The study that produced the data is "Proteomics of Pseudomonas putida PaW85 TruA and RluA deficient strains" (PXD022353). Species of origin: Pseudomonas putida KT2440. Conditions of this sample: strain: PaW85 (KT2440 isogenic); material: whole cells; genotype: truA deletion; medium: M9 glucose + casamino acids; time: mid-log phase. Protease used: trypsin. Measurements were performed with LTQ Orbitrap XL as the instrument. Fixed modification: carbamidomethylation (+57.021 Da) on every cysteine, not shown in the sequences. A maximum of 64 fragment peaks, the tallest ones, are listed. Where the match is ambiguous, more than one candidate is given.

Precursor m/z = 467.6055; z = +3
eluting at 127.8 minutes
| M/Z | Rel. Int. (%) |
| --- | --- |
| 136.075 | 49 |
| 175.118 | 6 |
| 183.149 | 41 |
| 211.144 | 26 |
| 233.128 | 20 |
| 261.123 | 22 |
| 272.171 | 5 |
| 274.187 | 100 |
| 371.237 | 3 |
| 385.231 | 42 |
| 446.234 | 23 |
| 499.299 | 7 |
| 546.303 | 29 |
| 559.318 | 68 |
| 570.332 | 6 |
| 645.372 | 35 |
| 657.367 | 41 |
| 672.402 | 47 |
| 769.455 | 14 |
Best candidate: RLFEVVSAQVPR (secure)
Modifications: none | Intensity explained: 22% | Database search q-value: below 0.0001 | Protein match: hydroxymethylglutaryl-CoA lyase (mvaB, Q88H25) | Position in protein: 190-201 | Observed mass: 1399.795 Da
Fragment matches: y1 = 175.12, y2 = 272.17, y3 = 371.24, y4 = 499.30, y5 = 570.33, y6 = 657.37, b4 = 546.30, b5 = 645.37
Apparently also in the isolation window: YPIIGDVR/2 at m/z 466.76, with b2 = 261.12, y2 = 274.19, y4 = 446.23, y5 = 559.32, y6 = 672.40, y7 = 769.46